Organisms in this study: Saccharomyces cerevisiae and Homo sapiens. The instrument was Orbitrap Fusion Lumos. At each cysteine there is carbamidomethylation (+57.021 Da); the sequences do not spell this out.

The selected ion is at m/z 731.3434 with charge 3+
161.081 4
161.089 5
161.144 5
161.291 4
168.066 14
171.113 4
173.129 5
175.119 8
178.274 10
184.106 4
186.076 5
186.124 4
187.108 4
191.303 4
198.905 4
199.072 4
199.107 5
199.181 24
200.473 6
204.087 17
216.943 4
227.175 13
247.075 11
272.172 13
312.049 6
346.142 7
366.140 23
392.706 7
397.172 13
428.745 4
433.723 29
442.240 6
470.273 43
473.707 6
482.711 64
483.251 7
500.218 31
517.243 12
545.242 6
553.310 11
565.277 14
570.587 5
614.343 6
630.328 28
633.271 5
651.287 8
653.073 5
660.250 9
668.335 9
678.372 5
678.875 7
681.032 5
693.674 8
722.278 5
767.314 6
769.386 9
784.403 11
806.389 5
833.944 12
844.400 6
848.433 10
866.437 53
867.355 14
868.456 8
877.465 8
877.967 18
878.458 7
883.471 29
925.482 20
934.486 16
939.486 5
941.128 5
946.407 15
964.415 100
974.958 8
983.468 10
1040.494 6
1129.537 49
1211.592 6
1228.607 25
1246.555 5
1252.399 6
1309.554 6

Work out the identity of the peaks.
175.119 y1 +R; 272.172 y2 +P; 470.273 y4 +PT; 651.287 y5 +T[+79.9663]; 867.355 y7 +TD; 964.415 y8 +P; 482.711 y8++; 1309.554 y11 +MDV; 630.328 b5; 784.403 b7 +PG; 392.706 b7++; 883.471 b8 +V; 442.240 b8++; 1129.537 b10 +MD; 565.277 b10++; 1228.607 b11 +V; 553.310 y5-H3PO4; 633.271 y5-H2O; 668.335 y6-H3PO4; 769.386 y7-H3PO4; 946.407 y8-H2O; 473.707 y8-H2O++; 483.251 y9-H3PO4++; 866.437 b8-NH3; 433.723 b8-NH3++; 171.113 int PT-CO; 199.107 int PT; 247.075 int MD; 346.142 int VMD; 500.218 int PGVMD; 517.243 int KDLC

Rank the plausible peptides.
1. IKDLCPGVMDVPTDT[+79.9663]PTPR, probability 98%

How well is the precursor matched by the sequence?
The expected m/z is 731.3424, making the error +1.3 ppm.